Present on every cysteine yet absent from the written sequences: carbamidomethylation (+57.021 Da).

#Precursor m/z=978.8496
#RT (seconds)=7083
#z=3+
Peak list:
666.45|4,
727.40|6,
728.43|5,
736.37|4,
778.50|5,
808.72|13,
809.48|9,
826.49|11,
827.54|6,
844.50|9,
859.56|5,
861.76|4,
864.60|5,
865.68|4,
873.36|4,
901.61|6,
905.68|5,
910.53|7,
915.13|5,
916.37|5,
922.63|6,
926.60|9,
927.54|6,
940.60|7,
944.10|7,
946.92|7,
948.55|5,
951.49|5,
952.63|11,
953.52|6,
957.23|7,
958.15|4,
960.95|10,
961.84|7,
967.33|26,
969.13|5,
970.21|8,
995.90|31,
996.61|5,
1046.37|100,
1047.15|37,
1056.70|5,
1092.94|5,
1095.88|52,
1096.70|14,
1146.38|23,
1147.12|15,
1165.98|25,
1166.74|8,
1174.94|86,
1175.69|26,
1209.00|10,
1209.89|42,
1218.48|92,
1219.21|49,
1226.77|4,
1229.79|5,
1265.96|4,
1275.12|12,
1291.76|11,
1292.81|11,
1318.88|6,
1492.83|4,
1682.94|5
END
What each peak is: b8-H2O = 727.40, b9-H2O = 826.49, b9-H2O 13C = 827.54, y7 = 859.56, y16^2+ = 946.92, y17^2+ = 995.90, y18^2+ = 1046.37, y19^2+ = 1095.88, y20^2+ = 1146.38, y21-H2O^2+ or y21-NH3^2+ = 1165.98, y21^2+ = 1174.94, y22^2+ = 1218.48, y10 = 1229.79, y23^2+ = 1275.12
Call: VAESLSGTVTPQGFFAIIEKPHYDISK, 90%
Modifications: none | Monoisotopic mass: 2933.5175 Da | Precursor error: +3.2 ppm | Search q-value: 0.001 | Protein's organism: Staphylococcus aureus | Measured neutral mass: 2933.527 Da | Order not fixed by the main ion series: V1-S4, Q12-I17, I18-K20, P21-K27

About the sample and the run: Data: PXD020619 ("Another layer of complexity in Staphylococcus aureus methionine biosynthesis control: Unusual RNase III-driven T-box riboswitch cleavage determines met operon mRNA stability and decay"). Sample from Staphylococcus aureus subsp. aureus str. Newman. Recorded for this sample: strain: Newman; material: cells; medium: chemically defined medium without methionine; treatment: methionine addition after methionine deprivation; dose: 10 mM methionine; time: 60 min after methionine addition; method: Orbitrap Elite, label-free. Enzymatic digestion was performed using trypsin. Fragmentation method: CID. The fragment scans are low resolution (about ±0.5 m/z).